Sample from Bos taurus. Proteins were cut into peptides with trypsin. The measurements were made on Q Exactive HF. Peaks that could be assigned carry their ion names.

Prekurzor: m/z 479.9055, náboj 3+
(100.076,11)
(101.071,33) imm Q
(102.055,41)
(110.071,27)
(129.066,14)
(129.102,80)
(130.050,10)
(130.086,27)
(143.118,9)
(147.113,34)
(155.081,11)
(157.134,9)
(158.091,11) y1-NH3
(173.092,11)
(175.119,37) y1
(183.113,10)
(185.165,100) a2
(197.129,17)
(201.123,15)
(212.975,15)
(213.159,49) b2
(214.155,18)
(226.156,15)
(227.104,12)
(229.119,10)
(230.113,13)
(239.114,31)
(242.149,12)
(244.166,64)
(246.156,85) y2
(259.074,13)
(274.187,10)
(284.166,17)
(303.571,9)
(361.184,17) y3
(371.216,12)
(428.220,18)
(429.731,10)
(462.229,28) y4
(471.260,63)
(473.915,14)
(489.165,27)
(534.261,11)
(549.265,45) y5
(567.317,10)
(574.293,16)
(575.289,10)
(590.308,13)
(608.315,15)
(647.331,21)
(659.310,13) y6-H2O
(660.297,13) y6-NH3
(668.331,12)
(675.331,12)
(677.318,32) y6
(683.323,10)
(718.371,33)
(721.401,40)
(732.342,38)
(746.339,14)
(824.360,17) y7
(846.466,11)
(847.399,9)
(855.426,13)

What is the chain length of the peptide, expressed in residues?
Number of residues: 13.

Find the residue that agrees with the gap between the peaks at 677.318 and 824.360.
The step is 147.042; methionine (M) with oxidation has residue mass 147.035 and matches it.

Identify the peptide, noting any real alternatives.
VLATTQM(ox)QSTDAR
Match confidence: very strong
Other contenders: -

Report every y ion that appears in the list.
y1, y2, y3, y4, y5, y6 and y7.

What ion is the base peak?
The peak at m/z 185.165 is assigned to a2, which represents the first 2 residues (VL), charge 1+, minus CO.

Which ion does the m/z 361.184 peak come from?
Ion: y3. m/z: 361.184. Corresponds to the last 3 residues (DAR), charge 1+.

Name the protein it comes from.
Aminopeptidase N (ANPEP, P79098), residues 203 to 215; it is shared, with other genes numbering 2.